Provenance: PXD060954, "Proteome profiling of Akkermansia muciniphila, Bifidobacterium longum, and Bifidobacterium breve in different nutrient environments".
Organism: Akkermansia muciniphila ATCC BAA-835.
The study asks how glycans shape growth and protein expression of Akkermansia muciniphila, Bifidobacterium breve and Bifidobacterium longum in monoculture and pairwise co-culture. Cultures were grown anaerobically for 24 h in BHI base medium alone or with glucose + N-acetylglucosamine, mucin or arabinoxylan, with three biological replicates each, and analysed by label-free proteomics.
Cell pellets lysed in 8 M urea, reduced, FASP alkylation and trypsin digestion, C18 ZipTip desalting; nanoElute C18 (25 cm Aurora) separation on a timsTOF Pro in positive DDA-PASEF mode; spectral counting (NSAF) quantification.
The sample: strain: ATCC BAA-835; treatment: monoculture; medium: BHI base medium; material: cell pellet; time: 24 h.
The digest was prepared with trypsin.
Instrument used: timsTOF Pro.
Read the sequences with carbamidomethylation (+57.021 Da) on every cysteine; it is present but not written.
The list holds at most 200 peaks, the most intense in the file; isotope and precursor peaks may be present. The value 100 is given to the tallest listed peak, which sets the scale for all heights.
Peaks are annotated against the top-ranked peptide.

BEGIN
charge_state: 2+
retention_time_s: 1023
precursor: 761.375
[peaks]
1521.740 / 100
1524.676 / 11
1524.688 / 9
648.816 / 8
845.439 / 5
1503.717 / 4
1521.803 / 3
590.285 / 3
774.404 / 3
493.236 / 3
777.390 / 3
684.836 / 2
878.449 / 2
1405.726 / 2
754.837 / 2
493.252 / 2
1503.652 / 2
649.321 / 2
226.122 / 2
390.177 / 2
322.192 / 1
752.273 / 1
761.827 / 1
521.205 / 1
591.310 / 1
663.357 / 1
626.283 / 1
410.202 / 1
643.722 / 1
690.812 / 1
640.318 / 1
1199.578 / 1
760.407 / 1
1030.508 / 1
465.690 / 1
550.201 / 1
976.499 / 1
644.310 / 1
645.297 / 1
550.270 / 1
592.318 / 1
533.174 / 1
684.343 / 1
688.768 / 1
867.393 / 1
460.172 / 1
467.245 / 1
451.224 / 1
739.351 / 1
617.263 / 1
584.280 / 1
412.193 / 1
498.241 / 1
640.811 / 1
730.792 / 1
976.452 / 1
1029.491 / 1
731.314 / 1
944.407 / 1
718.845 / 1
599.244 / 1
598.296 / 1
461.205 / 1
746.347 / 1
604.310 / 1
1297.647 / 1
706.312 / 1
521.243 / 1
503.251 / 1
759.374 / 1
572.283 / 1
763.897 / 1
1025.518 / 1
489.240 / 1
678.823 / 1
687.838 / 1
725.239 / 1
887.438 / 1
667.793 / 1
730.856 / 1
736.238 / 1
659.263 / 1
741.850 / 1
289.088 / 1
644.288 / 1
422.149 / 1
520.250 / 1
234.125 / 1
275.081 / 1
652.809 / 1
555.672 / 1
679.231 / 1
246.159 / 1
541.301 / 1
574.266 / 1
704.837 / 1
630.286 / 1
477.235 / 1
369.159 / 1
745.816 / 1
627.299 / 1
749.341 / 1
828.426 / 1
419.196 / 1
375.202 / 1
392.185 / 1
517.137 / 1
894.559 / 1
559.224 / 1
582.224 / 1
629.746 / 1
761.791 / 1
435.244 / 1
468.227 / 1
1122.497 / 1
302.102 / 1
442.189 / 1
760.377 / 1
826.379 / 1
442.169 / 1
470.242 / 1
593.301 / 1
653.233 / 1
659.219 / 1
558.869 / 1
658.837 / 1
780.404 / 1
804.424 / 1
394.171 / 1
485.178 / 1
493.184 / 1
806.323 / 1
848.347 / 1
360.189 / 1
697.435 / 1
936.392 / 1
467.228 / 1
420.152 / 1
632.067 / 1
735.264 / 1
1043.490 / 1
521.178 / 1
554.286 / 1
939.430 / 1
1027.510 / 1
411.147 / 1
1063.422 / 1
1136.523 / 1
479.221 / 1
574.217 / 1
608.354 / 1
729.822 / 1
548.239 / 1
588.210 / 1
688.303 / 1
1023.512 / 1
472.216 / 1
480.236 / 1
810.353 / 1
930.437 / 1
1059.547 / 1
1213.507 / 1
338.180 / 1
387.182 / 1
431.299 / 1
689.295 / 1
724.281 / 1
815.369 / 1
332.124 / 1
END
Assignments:
322.19	y2 +FR
493.25	y4 +GN
663.36	y6 +AV
777.39	y7 +N
878.45	y8 +T
1025.52	y9 +F
1199.58	y11 +SS
648.82	y12++ +P
684.34	y13++ +A
226.12	b3 +PGA
410.20	b5 +PS
644.31	b7 +SF
930.44	b10 +TNA
1029.49	b11 +V
419.20	y3-NH3
640.32	y12-NH3++
392.19	b5-H2O
479.22	b6-H2O
626.28	b7-H2O
1521.74	p
649.32	y12++ isotope
Proposed peptide: PGAPSSFTNAVGNFR (fairly high)
Modified residues: none; Calculated monoisotopic mass: 1520.7372 Da; Intensity explained: 51%; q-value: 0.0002; Protein: TPR repeat-containing protein (Amuc_1776, B2UMN8); Species: Akkermansia muciniphila; Observed mass: 1520.735 Da; Residues whose order the peaks leave open: P1-G2, G12-N13, F14-R15